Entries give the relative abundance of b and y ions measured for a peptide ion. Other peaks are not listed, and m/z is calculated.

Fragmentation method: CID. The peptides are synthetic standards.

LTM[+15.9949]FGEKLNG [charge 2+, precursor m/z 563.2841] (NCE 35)
190.082	100	y2
215.139	80	b2
303.166	40	y3
362.174	100	b3
412.205	20	b7^2
431.261	200	y4
456.218	879	y8^2
468.747	60	b8^2
506.742	330	y9^2
509.243	160	b4
525.768	999	b9^2
617.325	440	y6
695.307	200	b6
764.394	579	y7
823.402	120	b7
911.429	350	y8
936.486	589	b8
1012.477	30	y9

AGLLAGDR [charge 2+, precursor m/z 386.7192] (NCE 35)
129.066	20	b2
175.119	20	y1
242.150	290	b3
266.148	20	y5^2
290.146	20	y2
322.690	250	y6^2
347.167	779	y3
351.201	20	y7^2
355.234	529	b4
418.204	999	y4
426.271	619	b5
483.293	20	b6
531.289	519	y5
598.320	30	b7
644.373	50	y6
701.394	20	y7

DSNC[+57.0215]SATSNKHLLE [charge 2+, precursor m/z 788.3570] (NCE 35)
261.145	20	y2
317.109	20	b3
374.229	20	y3
477.140	80	b4
511.287	70	y4
550.291	30	y10^2
564.172	20	b5
601.746	300	b11^2
630.306	50	y11^2
635.209	70	b6
639.382	70	y5
658.288	679	b12^2
687.328	60	y12^2
714.830	999	b13^2
730.844	310	y13^2
736.257	40	b7
753.425	60	y6
823.289	20	b8
840.457	140	y7
937.332	40	b9
941.505	170	y8
1012.542	100	y9
1065.427	30	b10
1099.574	120	y10
1202.485	10	b11
1259.605	20	y11
1315.570	50	b12

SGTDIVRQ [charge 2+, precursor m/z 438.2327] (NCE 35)
145.061	40	b2
147.076	180	y1
246.108	130	b3
303.178	470	y2
361.135	180	b4
365.198	20	b7^2
366.206	260	y6^2
394.717	40	y7^2
402.246	999	y3
474.219	440	b5
515.330	290	y4
573.288	210	b6
630.357	290	y5
729.389	450	b7
731.405	90	y6
788.426	10	y7

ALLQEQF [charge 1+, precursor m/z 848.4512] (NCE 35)
294.145	40	y2
298.213	50	b3
423.187	90	y3
426.271	100	b4
551.246	160	y4
555.314	559	b5
664.330	300	y5
683.372	999	b6

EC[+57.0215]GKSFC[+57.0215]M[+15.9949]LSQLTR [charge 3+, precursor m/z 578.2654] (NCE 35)
175.119	61	y1
259.158	31	y4^2
276.167	292	y2
290.081	31	b2
302.674	77	y5^2
347.102	31	b3
355.152	92	b6^2
359.216	77	y6^2
389.251	384	y3
432.734	200	y7^2
435.168	46	b7^2
475.197	61	b4
508.685	46	b8^2
512.749	307	y8^2
517.309	676	y4
562.229	77	b5
565.227	92	b9^2
586.284	92	y9^2
604.341	999	y5
608.743	61	b10^2
629.800	169	y10^2
672.773	61	b11^2
693.847	108	y11^2
709.297	46	b6
717.425	353	y6
722.358	738	y12^2
729.315	31	b12^2
779.839	77	b13^2
802.373	184	y13^2
864.461	138	y7
869.328	15	b7